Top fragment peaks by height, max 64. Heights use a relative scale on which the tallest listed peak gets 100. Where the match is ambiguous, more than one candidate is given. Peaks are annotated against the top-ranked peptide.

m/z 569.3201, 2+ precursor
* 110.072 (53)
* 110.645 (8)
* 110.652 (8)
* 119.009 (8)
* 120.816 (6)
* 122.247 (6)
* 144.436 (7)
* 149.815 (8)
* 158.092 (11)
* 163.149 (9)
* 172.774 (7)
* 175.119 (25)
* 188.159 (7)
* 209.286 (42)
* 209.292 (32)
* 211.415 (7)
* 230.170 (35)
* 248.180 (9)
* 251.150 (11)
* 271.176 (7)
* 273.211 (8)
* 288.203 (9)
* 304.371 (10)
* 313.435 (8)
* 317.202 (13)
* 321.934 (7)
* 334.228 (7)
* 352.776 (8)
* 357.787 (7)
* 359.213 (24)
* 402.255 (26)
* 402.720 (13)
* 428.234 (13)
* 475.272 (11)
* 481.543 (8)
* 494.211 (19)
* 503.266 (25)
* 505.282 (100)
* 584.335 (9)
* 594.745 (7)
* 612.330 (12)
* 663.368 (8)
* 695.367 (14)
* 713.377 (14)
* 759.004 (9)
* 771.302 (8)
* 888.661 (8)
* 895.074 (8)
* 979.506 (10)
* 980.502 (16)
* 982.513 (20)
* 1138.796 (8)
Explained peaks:
imm. H	110.072
cleaved tag	230.170
y1	175.119
b5-H2O	695.367
b5	713.377
b1	317.202
b4	612.330
b3	475.272
y1-NH3	158.092
y2	288.203
a4	584.335
y5	663.368
y2-NH3	271.176
Potential peptides: {"[TMT6plex]-SASHTHIR": "secure, 99%"}
PTMs: a TMT 6/10/11-plex tag on the N-terminus; Monoisotopic mass: 1136.6253 Da; Backbone bonds with an ion: 6 of 7; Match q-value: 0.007; Measured neutral mass: 1136.626 Da

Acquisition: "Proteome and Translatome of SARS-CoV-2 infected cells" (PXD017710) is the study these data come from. The sample was prepared from Homo sapiens. Sample details: run type: fraction series; material: cells; fraction: 7. Digestion protease: trypsin. Fragment spectra were generated by HCD and measured on Q Exactive HF.